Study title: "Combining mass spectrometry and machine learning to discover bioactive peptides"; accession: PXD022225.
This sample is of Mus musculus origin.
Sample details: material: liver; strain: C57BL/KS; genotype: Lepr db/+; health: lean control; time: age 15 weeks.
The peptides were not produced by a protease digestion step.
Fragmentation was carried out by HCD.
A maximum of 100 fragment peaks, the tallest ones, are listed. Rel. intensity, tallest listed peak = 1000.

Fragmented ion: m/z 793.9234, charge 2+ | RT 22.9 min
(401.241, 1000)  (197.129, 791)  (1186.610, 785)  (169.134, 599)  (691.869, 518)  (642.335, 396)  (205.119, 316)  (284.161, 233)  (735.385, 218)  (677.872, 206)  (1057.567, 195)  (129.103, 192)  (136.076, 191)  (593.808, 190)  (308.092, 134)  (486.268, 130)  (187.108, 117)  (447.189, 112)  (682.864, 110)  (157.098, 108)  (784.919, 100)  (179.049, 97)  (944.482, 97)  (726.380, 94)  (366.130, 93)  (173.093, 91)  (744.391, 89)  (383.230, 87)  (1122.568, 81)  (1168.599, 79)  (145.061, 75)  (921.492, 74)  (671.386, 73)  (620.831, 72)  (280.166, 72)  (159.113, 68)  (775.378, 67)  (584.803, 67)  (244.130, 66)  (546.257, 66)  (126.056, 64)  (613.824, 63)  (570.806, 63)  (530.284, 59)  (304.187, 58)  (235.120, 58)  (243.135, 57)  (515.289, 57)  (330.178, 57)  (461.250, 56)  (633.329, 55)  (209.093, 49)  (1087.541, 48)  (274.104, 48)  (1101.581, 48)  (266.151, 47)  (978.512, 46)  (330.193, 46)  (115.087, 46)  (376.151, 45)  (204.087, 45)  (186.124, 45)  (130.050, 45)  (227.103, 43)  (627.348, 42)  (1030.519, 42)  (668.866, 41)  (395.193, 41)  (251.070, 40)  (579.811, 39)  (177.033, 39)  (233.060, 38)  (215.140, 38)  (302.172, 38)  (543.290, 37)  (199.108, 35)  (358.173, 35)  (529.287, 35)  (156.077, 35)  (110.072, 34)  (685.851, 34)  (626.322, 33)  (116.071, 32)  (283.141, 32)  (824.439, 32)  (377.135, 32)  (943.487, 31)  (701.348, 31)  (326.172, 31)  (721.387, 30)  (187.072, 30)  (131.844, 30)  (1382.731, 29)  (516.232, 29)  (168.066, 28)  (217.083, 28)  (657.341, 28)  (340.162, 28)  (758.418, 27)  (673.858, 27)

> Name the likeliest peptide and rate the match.
VGSGGKGKSGEIEPVSV
Confidence: near certain, 99%

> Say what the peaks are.
  129.103 a2+
  145.061 internal-GS
  157.098 b2+
  169.134 internal-PV-CO
  186.124 internal-GK
  187.072 internal-GE
  187.108 y2-H2O+
  197.129 internal-PV
  199.108 internal-EP-CO
  205.119 y2+
  209.093 internal-EP-H2O
  215.140 internal-EI-CO
  227.103 internal-EP
  243.135 internal-EI
  244.130 b3+
  266.151 internal-PVS-H2O
  274.104 internal-SGE
  283.141 b4-H2O+
  284.161 internal-PVS
  304.187 y3+
  326.172 internal-EPV
  330.178 a5+
  340.162 b5-H2O+
  358.173 b5+
  383.230 y4-H2O+
  401.241 y4+
  486.268 b6+
  529.287 b12++
  530.284 y5+
  543.290 b7+
  584.803 b13-H2O++
  593.808 b13++
  633.329 b14-H2O++
  642.335 b14++
  671.386 b8+
  682.864 b15-H2O++
  691.869 b15++
  726.380 b16-H2O++
  735.385 b16++
  744.391 y16++
  758.418 b9+
  784.919 prec-H2O++
  944.482 b11+
  1057.567 b12+
  1101.581 y11+
  1168.599 b13-H2O+
  1186.610 b13+
  1382.731 b15+